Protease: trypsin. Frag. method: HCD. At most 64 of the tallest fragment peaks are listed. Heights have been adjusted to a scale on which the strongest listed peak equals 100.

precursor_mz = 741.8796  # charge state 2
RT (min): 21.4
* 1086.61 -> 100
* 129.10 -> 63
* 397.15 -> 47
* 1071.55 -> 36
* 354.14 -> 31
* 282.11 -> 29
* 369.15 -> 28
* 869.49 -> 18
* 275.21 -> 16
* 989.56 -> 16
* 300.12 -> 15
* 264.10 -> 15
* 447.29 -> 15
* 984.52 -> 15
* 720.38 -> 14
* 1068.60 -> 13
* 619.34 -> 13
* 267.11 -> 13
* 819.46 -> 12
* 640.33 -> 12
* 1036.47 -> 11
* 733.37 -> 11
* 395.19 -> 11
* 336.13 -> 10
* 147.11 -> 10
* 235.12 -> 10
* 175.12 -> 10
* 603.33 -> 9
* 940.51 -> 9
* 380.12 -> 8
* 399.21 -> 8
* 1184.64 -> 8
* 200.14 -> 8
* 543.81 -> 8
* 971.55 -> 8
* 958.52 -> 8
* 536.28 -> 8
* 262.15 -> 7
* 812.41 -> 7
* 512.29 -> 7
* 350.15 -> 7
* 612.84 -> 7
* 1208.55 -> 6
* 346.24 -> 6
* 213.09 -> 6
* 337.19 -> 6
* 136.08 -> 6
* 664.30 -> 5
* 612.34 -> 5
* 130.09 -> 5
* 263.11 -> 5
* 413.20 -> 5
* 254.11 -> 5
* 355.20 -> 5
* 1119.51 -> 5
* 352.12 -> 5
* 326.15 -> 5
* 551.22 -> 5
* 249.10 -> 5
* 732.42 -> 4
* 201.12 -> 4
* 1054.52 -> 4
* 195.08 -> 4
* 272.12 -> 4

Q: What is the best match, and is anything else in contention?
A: [+43.0058]-SEHPGLSIGDTAKK, probability 99%

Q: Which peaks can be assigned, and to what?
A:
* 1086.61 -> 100 y11+
* 129.10 -> 63 y1-H2O+
* 397.15 -> 47 b3+
* 1071.55 -> 36 ?
* 354.14 -> 31 ?
* 282.11 -> 29 ?
* 369.15 -> 28 a3+
* 869.49 -> 18 ?
* 275.21 -> 16 y2+
* 989.56 -> 16 y10+
* 300.12 -> 15 ?
* 264.10 -> 15 ?
* 447.29 -> 15 y4+
* 984.52 -> 15 ?
* 720.38 -> 14 ?
* 1068.60 -> 13 y11-H2O+
* 619.34 -> 13 y6+
* 267.11 -> 13 internal EH
* 819.46 -> 12 y8+
* 640.33 -> 12 ?
* 1036.47 -> 11 b10+
* 733.37 -> 11 prec-NH3++
* 395.19 -> 11 ?
* 336.13 -> 10 ?
* 147.11 -> 10 y1+
* 235.12 -> 10 internal HP
* 175.12 -> 10 ?
* 603.33 -> 9 y12-H2O++
* 940.51 -> 9 ?
* 380.12 -> 8 ?
* 399.21 -> 8 ?
* 1184.64 -> 8 ?
* 200.14 -> 8 internal AK
* 543.81 -> 8 y11++
* 971.55 -> 8 y10-H2O+
* 958.52 -> 8 ?
* 536.28 -> 8 ?
* 262.15 -> 7 ?
* 812.41 -> 7 ?
* 512.29 -> 7 ?
* 350.15 -> 7 ?
* 612.84 -> 7 y12++ M+1
* 1208.55 -> 6 b12+
* 346.24 -> 6 y3+
* 213.09 -> 6 ?
* 337.19 -> 6 ?
* 136.08 -> 6 ?
* 664.30 -> 5 b6+
* 612.34 -> 5 y12++
* 130.09 -> 5 y1-NH3+
* 263.11 -> 5 ?
* 413.20 -> 5 ?
* 254.11 -> 5 ?
* 355.20 -> 5 internal PGLS
* 1119.51 -> 5 b11-H2O+
* 352.12 -> 5 ?
* 326.15 -> 5 ?
* 551.22 -> 5 b5+
* 249.10 -> 5 internal EH-H2O
* 732.42 -> 4 y7+
* 201.12 -> 4 internal LS
* 1054.52 -> 4 ?
* 195.08 -> 4 ?
* 272.12 -> 4 ?

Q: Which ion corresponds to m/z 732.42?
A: That peak, m/z 732.42, is y7+: the last 7 residues (IGDTAKK), charge 1+.

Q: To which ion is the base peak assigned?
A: The annotation at m/z 1086.61 is y11+, which stands for the last 11 residues (PGLSIGDTAKK), charge 1+.